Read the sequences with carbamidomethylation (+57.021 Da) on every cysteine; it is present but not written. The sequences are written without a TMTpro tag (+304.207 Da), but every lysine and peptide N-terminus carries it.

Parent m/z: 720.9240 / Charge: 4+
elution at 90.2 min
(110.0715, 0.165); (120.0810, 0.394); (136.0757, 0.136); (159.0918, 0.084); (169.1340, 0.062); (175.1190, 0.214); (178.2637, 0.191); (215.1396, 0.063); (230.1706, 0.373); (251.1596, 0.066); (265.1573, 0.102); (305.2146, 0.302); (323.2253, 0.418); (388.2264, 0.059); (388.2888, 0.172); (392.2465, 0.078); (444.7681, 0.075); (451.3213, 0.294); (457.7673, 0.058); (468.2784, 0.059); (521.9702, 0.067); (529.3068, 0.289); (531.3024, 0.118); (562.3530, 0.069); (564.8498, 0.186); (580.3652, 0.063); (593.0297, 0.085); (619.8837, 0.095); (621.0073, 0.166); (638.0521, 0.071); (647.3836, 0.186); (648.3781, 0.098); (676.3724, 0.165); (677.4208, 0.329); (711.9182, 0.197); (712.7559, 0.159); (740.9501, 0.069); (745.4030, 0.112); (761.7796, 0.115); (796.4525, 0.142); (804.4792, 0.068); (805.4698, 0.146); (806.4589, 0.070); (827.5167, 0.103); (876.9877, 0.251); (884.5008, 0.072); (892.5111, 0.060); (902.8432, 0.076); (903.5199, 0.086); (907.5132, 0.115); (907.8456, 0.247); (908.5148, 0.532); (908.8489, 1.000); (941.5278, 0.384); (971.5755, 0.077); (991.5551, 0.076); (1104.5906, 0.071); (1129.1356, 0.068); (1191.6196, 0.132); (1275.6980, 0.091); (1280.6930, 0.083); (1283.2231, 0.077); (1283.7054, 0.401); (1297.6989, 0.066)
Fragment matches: 120.0810 [immonium F]; 136.0757 [immonium Y]; 175.1190 [y1]; 305.2146 [whole tag]; 468.2784 [b1]; 564.8498 [b4++]; 593.0297 [b7+++]; 647.3836 [b8+++]; 712.7559 [b10+++]; 745.4030 [y5]; 761.7796 [b11+++]; 876.9877 [y11++]; 902.8432 [b14+++]; 941.5278 [y7]; 1104.5906 [y8]; 1191.6196 [y9]
Top hit: YKLDKESYPVFYLFR
Conf.: strong
PTMs: only the fixed ones; Calculated mass: 2879.6407 Da; Bond coverage: 8 of 14; Species: Mus musculus; Precursor neutral mass: 2879.667 Da

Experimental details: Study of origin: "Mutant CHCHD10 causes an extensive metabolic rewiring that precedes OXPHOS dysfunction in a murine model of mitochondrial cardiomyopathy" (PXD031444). Origin (species): Mus musculus. The sample: material: heart. Proteolytic enzyme: trypsin. Spectra from Orbitrap Fusion Lumos, fragmentation method HCD.